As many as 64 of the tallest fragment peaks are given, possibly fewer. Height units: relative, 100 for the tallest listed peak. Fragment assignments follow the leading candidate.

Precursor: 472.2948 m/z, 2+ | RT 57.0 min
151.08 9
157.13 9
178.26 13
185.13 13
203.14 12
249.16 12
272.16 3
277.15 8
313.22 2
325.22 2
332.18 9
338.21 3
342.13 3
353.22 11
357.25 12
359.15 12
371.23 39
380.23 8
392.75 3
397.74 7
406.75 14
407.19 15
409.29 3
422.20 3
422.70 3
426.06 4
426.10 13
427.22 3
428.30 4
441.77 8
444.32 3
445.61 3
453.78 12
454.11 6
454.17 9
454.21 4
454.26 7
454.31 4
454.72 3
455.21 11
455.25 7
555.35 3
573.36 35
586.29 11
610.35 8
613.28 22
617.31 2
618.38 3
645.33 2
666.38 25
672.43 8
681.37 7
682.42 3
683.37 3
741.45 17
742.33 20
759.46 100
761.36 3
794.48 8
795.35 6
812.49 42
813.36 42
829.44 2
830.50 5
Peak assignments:
157.13	a(2)
185.13	b(2)
203.14	y(2)
272.16	b(3)
313.22	internal KLA
353.22	b(4)-H2O
371.23	b(4)
380.23	y(7) 2+
397.74	b(8)-H2O 2+
406.75	b(8) 2+
444.32	y(4)
555.35	y(5)-H2O
573.36	y(5)
610.35	b(6)-H2O
672.43	y(6)
741.45	b(7)
759.46	y(7)
794.48	b(8)-H2O
812.49	b(8)
830.50	y(8)
Possible sequences: {"IASVEKLAL": "99%"}
Modified residues: none | Formula: C43H78N10O13 | Mass error: +0.1 ppm | Explained intensity: 49% | Bonds covered: 7 of 8 | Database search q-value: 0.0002 | Order taken from the database: K6-L7

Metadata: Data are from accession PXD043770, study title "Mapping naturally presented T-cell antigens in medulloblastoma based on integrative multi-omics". Sample species: Homo sapiens. Recorded for this sample: material: brain tumor tissue; clinical group: medulloblastoma; extract: HLA class I immunoprecipitation (W6/32). The peptides were not produced by a protease digestion step. Tandem mass spectra were obtained on Orbitrap Fusion Lumos by means of CID fragmentation.